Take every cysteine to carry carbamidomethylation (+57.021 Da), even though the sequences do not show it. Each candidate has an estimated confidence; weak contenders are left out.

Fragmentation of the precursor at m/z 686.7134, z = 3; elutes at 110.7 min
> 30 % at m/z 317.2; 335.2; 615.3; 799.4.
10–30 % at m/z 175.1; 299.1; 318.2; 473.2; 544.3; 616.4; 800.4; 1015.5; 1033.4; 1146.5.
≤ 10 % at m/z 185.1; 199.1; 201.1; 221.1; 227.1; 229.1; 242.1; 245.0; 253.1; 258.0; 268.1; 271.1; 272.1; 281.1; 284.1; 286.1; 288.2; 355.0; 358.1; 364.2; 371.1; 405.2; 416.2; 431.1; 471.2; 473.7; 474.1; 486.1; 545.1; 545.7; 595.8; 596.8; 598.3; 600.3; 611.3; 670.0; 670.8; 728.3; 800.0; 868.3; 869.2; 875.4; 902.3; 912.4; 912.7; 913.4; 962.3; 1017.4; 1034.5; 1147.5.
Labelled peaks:
y1 +R: 175.1
y3 +LQ: 416.2
y4 +G: 473.2
y5 +A: 544.3
y6 +A: 615.3
y8 +LA: 799.4
y9 +I: 912.7
b2 +LD: 229.1
b3 +E: 358.1
b4 +L: 471.2
b6 +QE: 728.3
b7 +F: 875.4
b8 +S: 962.3
b9 +A: 1033.4
b10 +I: 1146.5
y2-NH3: 286.1
y6-NH3: 598.3
b9-H2O: 1015.5
a2: 201.1
y6 M+1: 616.4
b9 M+1: 1034.5
b10 M+1: 1147.5
Sequence: LDELQEFSAIILAAAGLQR
Conf.: near certain
Formula: C92H152N24O29; Calculated monoisotopic mass: 2057.1157 Da; Matched intensity: 45%; Cleavages seen: 14 of 18; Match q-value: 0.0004; Stretches of unproven order: L1-D2, Q5-E6, L12-A13, L17-Q18

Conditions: Enzyme used for proteolysis: trypsin. MS2 fragmentation method: HCD. Expect fragment mass errors of up to 0.5 m/z.